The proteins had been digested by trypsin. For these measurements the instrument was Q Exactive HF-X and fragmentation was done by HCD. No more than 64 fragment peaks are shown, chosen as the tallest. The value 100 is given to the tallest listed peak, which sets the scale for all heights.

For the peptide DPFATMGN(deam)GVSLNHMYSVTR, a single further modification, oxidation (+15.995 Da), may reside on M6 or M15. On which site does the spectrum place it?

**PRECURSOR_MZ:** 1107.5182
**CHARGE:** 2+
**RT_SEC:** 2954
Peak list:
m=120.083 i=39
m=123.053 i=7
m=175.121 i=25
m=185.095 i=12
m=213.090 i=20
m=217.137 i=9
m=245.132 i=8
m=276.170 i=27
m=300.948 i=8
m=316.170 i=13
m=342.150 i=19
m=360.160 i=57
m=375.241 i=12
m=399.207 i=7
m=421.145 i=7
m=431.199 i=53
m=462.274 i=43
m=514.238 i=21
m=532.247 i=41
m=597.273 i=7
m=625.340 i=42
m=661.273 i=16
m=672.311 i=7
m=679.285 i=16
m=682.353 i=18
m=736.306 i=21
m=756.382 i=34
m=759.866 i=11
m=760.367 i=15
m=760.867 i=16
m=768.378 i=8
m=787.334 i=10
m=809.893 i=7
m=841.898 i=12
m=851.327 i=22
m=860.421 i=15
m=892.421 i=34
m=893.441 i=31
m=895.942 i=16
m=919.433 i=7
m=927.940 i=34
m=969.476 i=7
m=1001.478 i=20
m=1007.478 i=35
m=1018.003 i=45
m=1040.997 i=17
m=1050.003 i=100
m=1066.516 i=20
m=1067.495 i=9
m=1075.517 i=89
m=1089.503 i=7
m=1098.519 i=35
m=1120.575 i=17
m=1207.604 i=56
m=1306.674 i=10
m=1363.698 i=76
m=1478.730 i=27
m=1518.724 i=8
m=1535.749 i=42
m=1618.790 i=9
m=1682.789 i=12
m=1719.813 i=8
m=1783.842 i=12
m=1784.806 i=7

Agreement with y10 at 1207.604, y12 at 1363.698 and y14 at 1535.749 is found for M6 but not for M15. The site of modification is M6; the peptide is DPFATM(ox)GN(deam)GVSLNHMYSVTR.

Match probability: 0.99
Marked peaks:
- imm. F, 120.083
- y1, 175.121
- a2, 185.095
- b2, 213.090
- int(PF-CO), 217.137
- int(PF), 245.132
- y2, 276.170
- int(PFA), 316.170
- b3-H2O, 342.150
- b3, 360.160
- y3, 375.241
- int(TM(ox)GN(deam)), 421.145
- b4, 431.199
- y4, 462.274
- b5-H2O, 514.238
- b5, 532.247
- y5, 625.340
- b6-H2O, 661.273
- b7-CH4SO, 672.311
- b6, 679.285
- y12++, 682.353
- b7, 736.306
- y6, 756.382
- y14-NH3++, 759.866
- y14-NH3++ isotope, 760.367
- y14-NH3++ 2nd isotope, 760.867
- y14++, 768.378
- b8-CH4SO, 787.334
- y15-CH4SO++, 809.893
- y15++, 841.898
- y16-CH4SO++, 860.421
- y16++, 892.421
- y7, 893.441
- y17-CH4SO++, 895.942
- y17-NH3++, 919.433
- y17++, 927.940
- y18-CH4SO++, 969.476
- y18++, 1001.478
- y8, 1007.478
- y19-CH4SO++, 1018.003
- y19-H2O++, 1040.997
- y19++, 1050.003
- precursor-CH4SO++, 1075.517
- precursor-H2O++, 1098.519
- y9, 1120.575
- y10, 1207.604
- y11, 1306.674
- y12, 1363.698
- y13, 1478.730
- y14-NH3, 1518.724
- y14, 1535.749
- y15-CH4SO, 1618.790
- y15, 1682.789
- y16, 1783.842